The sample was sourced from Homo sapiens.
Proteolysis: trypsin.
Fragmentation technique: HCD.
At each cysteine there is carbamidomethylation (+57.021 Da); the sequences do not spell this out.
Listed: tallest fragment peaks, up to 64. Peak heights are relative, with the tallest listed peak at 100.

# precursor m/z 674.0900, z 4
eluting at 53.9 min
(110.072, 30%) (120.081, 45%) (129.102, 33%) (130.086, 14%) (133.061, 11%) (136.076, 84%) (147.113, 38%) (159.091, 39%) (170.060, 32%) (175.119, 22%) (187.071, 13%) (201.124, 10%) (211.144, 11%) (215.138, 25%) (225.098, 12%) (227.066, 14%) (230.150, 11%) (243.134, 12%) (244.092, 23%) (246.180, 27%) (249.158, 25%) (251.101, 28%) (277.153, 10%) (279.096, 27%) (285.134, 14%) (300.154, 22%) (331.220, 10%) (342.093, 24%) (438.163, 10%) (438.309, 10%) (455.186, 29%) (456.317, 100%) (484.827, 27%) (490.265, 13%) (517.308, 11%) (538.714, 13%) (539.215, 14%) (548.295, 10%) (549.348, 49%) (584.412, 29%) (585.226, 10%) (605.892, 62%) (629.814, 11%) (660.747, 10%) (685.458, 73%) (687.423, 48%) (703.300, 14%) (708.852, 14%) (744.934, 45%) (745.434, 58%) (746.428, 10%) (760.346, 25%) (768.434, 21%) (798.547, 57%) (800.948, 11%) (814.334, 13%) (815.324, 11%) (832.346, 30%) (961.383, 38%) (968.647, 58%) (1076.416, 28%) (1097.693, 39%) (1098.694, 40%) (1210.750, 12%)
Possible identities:
#1 WMHFTEEDQDYLEGLLTKPIVK picked at isotope +1 0.90
PTMs: none
Intensity explained: 82%
Precursor neutral mass: 2692.331 Da (M+1 peak)
Order not shown by the fragments: W1-H3, F4-T5, G14-L15, P19-I20
Fragment assignments: 147.113 y1, 246.180 y2, 456.317 y4, 584.412 y5, 685.458 y6, 798.547 y7, 968.647 y9, 484.827 y9^2, 1097.693 y10, 549.348 y10^2, 605.892 y11^2, 687.423 y12^2, 744.934 y13^2, 455.186 b3, 703.300 b5, 832.346 b6, 961.383 b7, 1076.416 b8, 538.714 b8^2, 129.102 y1-H2O, 130.086 y1-NH3, 438.309 y4-H2O, 814.334 b6-H2O, 187.071 int. EG, 211.144 int. PI, 215.138 int. LT, 230.150 int. TK, 243.134 int. LE, 244.092 int. DQ, 249.158 int. YL-CO, 251.101 int. DY-CO, 277.153 int. YL, 279.096 int. DY, 285.134 int. HF, 300.154 int. LEG, 110.072 imm. H, 120.081 imm. F, 136.076 imm. Y, 159.091 imm. W, 539.215 b8^2 13C, 745.434 y13^2 13C, 1098.694 y10 13C